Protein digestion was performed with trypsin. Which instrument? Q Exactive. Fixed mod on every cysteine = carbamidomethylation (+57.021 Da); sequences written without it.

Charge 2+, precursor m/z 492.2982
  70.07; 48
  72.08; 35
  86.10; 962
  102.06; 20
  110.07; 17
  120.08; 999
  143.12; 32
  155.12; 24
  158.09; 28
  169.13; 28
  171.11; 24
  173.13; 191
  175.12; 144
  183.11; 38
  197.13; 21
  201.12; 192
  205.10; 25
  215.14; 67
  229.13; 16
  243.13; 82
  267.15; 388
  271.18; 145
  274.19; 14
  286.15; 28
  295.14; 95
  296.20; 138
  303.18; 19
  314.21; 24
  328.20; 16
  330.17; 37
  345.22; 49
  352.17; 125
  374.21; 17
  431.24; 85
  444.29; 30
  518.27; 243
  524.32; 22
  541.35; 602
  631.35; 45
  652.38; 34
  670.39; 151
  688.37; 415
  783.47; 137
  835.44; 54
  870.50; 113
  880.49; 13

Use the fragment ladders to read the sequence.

The precursor is at m/z 492.2982, its charge is 2+, and its neutral mass is 982.582 Da.

y ladder, starting at 19.018 for water plus a proton, read from the C-terminus:
y1 175.12: +156.10 = R
y2 274.19: +99.07 = V
y3 345.22: +71.03 = A
y4 444.29: +99.07 = V
y5 541.35: +97.06 = P
y6 670.39: +129.04 = E
y7 783.47: +113.08 = L/I
y8 870.50: +87.03 = S
Last y ion to whole peptide (MH+): 113.09 = L/I

We read the b series from the N-terminus, starting from a proton (1.007):
b2 201.12: +200.11 = a gap, perhaps L/I + S, or T + V
b3 314.21: +113.09 = L/I

The peptide assignment is LSLEPVAVR, for which the calculated mass is 982.581 Da. Caveat: nothing in these steps tells L from I.

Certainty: 0.99
Fragment matches: {"175.12": "y(1)", "274.19": "y(2)", "345.22": "y(3)", "444.29": "y(4)", "541.35": "y(5)", "271.18": "y(5)(2+)", "670.39": "y(6)", "783.47": "y(7)", "870.50": "y(8)", "201.12": "b(2)", "314.21": "b(3)", "158.09": "y(1)-NH3", "328.20": "y(3)-NH3", "524.32": "y(5)-NH3", "652.38": "y(6)-H2O", "183.11": "b(2)-H2O", "296.20": "b(3)-H2O", "173.13": "a(2)", "143.12": "int(VA-CO)", "169.13": "int(PV-CO)", "171.11": "int(VA)", "197.13": "int(PV)", "215.14": "int(LE-CO)", "243.13": "int(LE)", "330.17": "int(SLE)", "70.07": "imm(P)", "72.08": "imm(V)", "86.10": "imm(L/I)", "102.06": "imm(E)"}
Apparently also in the isolation window: FFGLSGAGAR, 2+, precursor 491.76. Ions: b(2) 295.14, y(3) 303.18, b(3) 352.17, y(4) 374.21, y(5) 431.24, y(6) 518.27, y(7) 631.35, y(8) 688.37, y(9) 835.44